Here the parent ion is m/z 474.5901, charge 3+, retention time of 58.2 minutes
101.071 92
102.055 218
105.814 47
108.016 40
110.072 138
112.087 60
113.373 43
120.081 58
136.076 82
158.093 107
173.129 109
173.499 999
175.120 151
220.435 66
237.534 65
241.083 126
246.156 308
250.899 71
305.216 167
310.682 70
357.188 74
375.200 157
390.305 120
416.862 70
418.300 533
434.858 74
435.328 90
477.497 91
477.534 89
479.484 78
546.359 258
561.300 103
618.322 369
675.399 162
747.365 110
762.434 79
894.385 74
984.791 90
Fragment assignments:
y1	175.120
y2	246.156
y3	375.200
y5	561.300
y6	618.322
y7	747.365
b1	418.300
b2	546.359
b3	675.399
y1-NH3	158.093
y3-H2O	357.188
a1	390.305
imm Q	101.071
imm E	102.055
imm R-NH3	112.087
tag ion	305.216
Ranking:
* (+304.21)-LQEEGSVEAR | secure
Chemical formula: C53[13C]7H101N15[15N]2O22; Theoretical neutral mass: 1420.7483 Da; Error: +0.1 ppm; Matched intensity: 53%; From protein: Coiled-coil domain-containing protein 124 (Ccdc124, Q9D8X2); Location: 131-140; Protein's organism: Mus musculus; Residues whose order the peaks leave open: S6-V7

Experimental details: organism=Mus musculus. For digestion, trypsin was used. Fragmentation: HCD; instrument: Orbitrap Fusion.